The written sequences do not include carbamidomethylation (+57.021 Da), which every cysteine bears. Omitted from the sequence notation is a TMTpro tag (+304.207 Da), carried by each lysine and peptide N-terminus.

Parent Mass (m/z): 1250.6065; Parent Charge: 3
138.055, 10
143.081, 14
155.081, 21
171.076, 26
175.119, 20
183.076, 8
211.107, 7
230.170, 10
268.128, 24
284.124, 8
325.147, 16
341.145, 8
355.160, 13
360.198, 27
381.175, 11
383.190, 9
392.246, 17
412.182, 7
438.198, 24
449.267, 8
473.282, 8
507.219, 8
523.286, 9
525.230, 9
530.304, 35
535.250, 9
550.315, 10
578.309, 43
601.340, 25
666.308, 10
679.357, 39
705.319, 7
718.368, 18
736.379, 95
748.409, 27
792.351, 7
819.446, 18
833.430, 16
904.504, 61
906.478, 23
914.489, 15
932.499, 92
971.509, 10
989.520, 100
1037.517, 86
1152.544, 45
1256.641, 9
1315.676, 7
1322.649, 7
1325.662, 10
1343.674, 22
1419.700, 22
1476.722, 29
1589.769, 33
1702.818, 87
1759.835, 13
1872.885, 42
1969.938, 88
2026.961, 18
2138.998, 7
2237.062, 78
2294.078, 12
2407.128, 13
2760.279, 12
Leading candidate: SGETGPVGPP[Oxidation]GSP[Oxidation]GPP[Oxidation]GPP[Oxidation]GP[Oxidation]P[Oxidation]GPGIDMSAFAGLGQR, 65%
Assignments:
175.119	y1
360.198	y3
473.282	y4
530.304	y5
601.340	y6
748.409	y7
819.446	y8
906.478	y9
1037.517	y10
1152.544	y11
1322.649	y13
1419.700	y14
1476.722	y15
1589.769	y16
1702.818	y17
1759.835	y18
1872.885	y19
1969.938	y20
2026.961	y21
2237.062	y23
2294.078	y24
2407.128	y25
392.246	b1
449.267	b2
578.309	b3
679.357	b4
736.379	b5
833.430	b6
932.499	b7
989.520	b8
1256.641	b11
1343.674	b12
718.368	b5-H2O
914.489	b7-H2O
971.509	b8-H2O
1325.662	b12-H2O
550.315	a3
904.504	a7
1315.676	a12
143.081	internal-P[Oxidation]G-CO
155.081	internal-GP
171.076	internal-P[Oxidation]G
211.107	internal-PP[Oxidation]
268.128	internal-GPP[Oxidation]
284.124	internal-P[Oxidation]GP[Oxidation]
325.147	internal-GPP[Oxidation]G
341.145	internal-GP[Oxidation]P[Oxidation]G
355.160	internal-PP[Oxidation]GS
381.175	internal-P[Oxidation]GPP[Oxidation]
383.190	internal-PGID
438.198	internal-P[Oxidation]GPP[Oxidation]G
525.230	internal-PP[Oxidation]GSP[Oxidation]G
535.250	internal-P[Oxidation]GPP[Oxidation]GP

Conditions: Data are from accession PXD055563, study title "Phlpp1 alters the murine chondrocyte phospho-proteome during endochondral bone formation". Derived from Mus musculus. Experimental condition: material: chondrocytes; extract: total protein (unenriched); fraction: 01. The enzyme used for digestion was trypsin. Source instrument: Orbitrap Fusion Lumos.